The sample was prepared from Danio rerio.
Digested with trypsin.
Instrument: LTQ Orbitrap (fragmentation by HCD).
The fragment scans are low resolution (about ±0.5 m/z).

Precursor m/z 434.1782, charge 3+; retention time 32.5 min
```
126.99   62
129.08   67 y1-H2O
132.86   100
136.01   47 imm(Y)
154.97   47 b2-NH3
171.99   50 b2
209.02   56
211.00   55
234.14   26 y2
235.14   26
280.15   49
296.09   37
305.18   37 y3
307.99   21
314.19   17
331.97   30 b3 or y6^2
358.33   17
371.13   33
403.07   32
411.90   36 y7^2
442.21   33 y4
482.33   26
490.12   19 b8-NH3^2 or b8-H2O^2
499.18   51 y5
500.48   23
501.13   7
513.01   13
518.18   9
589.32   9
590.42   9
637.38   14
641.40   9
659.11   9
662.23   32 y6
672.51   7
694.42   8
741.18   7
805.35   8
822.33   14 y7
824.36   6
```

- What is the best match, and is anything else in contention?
  GNC[+57.0215]FC[+57.0215]YGHASK
Probability: 99%
Close rivals: none

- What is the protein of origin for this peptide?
  Laminin subunit beta-1b precursor (lamb1b, F1REL9), residues 265 to 275.

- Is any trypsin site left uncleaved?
  It has none.

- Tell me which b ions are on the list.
  b2.